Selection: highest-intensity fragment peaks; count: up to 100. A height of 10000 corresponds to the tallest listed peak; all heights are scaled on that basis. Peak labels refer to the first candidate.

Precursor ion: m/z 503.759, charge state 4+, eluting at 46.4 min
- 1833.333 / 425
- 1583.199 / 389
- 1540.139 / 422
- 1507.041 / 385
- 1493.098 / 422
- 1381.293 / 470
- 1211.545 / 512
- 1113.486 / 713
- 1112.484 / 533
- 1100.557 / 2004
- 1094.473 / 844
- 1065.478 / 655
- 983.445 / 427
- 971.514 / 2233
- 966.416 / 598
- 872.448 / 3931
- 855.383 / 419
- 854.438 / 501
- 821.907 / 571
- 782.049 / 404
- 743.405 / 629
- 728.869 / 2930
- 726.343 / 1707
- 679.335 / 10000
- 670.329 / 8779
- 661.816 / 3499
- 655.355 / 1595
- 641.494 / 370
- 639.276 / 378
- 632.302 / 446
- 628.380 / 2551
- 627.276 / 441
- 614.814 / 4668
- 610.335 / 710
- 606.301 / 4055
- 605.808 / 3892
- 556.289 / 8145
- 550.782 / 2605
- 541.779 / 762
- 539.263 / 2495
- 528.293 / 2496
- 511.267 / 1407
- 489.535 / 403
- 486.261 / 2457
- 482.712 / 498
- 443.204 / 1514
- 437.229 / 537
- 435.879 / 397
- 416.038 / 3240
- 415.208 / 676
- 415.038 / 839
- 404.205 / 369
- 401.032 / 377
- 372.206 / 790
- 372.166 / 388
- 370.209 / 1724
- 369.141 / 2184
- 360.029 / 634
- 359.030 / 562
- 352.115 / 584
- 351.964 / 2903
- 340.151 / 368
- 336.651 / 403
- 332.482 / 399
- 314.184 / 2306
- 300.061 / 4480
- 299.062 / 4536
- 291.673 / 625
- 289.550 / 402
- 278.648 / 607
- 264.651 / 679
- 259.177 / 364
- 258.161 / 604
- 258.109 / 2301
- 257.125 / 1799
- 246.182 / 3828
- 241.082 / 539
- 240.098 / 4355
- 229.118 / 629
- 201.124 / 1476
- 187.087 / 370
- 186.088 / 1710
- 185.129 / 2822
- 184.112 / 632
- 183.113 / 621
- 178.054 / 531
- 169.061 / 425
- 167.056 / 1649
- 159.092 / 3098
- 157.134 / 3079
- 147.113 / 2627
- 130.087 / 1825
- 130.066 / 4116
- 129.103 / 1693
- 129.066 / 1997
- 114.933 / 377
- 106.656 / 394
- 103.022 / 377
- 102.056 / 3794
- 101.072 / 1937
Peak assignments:
147.113 y1
246.182 y2
628.380 y5
743.405 y6
372.206 y6^2
872.448 y7
971.514 y8
486.261 y8^2
1100.557 y9
550.782 y9^2
614.814 y10^2
679.335 y11^2
728.869 y12^2
821.907 y13^2
185.129 b2
370.209 b4
556.289 b5
655.355 b6
129.103 y1-18
130.087 y1-17
854.438 y7-18
541.779 y9-18^2
605.808 y10-18^2
606.301 y10-17^2
670.329 y11-18^2
539.263 b5-17
157.134 a2
528.293 a5
129.066 internal AG
186.088 internal GQ
201.124 internal VE-28
229.118 internal VE
240.098 internal EQ-18
257.125 internal AGQ
258.109 internal EQ
372.166 internal GQW
443.204 internal AGQW
101.072 immonium Q
102.056 immonium E
159.092 immonium W
Top candidate: LAGQWVEQEVEDRPEVK
Confidence: almost certain, 99%
Modifications: none
Molecular formula: C88H138N24O30
Calculated mass: 2011.0011 Da
Bond coverage: 12 of 16
Protein match: Box C/D snoRNA protein 1 (ZNHIT6, Q9NWK9)
Location: 92-108
Species: Homo sapiens
Measured neutral mass: 2011.007 Da
Residues whose order the peaks leave open: L1-A2, G3-Q4, R13-E15

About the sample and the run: Sample source (organism): Homo sapiens. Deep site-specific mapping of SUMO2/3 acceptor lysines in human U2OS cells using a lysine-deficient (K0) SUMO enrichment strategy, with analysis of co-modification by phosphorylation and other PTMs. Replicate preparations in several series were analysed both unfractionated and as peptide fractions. Digest: trypsin. Precursor fragmentation: HCD.